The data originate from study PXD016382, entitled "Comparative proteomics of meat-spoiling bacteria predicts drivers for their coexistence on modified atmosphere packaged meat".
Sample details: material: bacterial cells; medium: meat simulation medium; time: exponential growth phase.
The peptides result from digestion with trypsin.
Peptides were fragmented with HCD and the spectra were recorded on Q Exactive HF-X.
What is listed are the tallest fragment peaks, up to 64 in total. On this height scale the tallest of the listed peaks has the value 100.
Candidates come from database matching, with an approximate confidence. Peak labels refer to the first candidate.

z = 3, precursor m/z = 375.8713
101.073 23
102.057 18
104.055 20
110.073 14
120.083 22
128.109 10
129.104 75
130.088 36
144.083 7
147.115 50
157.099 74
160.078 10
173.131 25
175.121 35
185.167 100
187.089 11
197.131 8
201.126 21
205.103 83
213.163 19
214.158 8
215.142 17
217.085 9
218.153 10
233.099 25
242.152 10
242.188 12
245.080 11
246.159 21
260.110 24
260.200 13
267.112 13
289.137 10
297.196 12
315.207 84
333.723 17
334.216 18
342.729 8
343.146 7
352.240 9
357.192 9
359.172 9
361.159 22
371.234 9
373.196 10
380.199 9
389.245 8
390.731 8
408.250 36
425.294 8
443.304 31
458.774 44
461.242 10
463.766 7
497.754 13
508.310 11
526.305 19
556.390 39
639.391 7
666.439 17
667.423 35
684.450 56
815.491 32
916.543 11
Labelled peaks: [(147.115, "y1 +K"), (260.200, "y2 +L"), (389.245, "y3 +E"), (526.305, "y4 +H"), (639.391, "y5 +I"), (129.104, "y1-H2O"), (130.088, "y1-NH3"), (242.188, "y2-H2O"), (371.234, "y3-H2O"), (497.754, "y8-H2O^2"), (215.142, "a2"), (102.057, "E immonium"), (110.073, "H immonium")]
Suggested sequence: LEDEIHELK [probable]
Calculated monoisotopic mass: 1124.5714 Da | Precursor error: +18.4 ppm | Share of listed intensity explained: 20% | Cleavages seen: 5 of 8 | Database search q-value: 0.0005 | Measured neutral mass: 1124.592 Da | Residues the ladder does not order: L1-E4